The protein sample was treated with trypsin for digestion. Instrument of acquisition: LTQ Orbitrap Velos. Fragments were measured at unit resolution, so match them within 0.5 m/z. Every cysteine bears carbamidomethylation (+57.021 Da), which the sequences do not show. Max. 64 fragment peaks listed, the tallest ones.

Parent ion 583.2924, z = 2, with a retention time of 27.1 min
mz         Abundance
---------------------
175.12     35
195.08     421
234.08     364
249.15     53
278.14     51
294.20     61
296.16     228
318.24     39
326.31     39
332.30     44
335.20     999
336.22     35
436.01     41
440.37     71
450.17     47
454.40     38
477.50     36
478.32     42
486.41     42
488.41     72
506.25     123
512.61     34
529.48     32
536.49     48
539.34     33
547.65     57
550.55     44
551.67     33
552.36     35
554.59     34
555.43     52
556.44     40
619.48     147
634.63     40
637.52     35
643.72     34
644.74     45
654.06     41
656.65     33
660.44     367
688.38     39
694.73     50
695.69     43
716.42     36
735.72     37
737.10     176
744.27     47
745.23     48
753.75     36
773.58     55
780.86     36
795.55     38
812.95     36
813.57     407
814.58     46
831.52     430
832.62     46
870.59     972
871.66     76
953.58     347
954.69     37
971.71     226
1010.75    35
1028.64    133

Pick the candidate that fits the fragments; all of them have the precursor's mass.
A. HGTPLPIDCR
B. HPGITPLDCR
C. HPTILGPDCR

Option A: HGTPLPIDCR. Looking at matched b and y ions, we get 15 for A, 8 for B and 9 for C.

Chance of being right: 0.99
Ion assignments: 335.20 y2 | 870.59 y7 | 831.52 b8 | 195.08 b2 | 813.57 b8-H2O | 660.44 y5 | 296.16 b3 | 971.71 y8 | 1028.64 y9 | 506.25 b5 | 871.66 y7 13C | 488.41 b5-H2O | 773.58 y6 | 278.14 b3-H2O | 450.17 y3 | 814.58 b8-H2O 13C | 832.62 b8 13C | 318.24 y2-NH3 | 716.42 b7 | 175.12 y1